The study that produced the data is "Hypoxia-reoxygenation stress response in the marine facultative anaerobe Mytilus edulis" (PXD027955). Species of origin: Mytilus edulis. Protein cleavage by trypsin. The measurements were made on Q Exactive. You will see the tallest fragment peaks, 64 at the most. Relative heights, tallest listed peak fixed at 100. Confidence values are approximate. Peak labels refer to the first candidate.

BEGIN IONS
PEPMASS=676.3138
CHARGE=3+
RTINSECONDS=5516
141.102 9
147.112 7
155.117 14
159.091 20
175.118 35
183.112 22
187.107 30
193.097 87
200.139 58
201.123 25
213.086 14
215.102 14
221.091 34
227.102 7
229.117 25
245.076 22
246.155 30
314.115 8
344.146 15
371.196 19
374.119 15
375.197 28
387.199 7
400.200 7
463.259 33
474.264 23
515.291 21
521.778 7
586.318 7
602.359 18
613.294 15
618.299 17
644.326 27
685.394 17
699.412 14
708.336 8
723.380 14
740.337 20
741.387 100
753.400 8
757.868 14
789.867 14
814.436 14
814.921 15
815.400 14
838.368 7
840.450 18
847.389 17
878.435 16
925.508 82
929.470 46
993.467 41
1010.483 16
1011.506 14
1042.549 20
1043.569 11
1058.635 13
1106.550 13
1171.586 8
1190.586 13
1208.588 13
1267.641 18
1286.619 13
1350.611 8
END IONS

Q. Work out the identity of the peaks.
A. y1+ = 175.12; y2+ = 246.16; y3+ = 375.20; y4+ = 474.26; y5+ = 602.36; y7+ = 878.44; y8+ = 993.47; y9+ = 1106.55; y10++ = 618.30; y11+ = 1350.61; y12++ = 740.34; y13++ = 789.87; y14++ = 847.39; b2+ = 221.09; y6-CH4SO+ = 685.39; y7-CH4SO+ = 814.44; y8-CH4SO+ = 929.47; y9-CH4SO+ = 1042.55; y10-CH4SO+ = 1171.59; y11-CH4SO+ = 1286.62; y12-CH4SO++ = 708.34; y13-CH4SO++ = 757.87; y14-H2O++ = 838.37; a2+ = 193.10; DVE internal = 344.15; EDE internal = 374.12

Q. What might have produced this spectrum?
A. GYLDVEDEIDEM[Oxidation]KVEAR - 0.99

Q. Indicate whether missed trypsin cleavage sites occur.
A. The count is 1, after K13.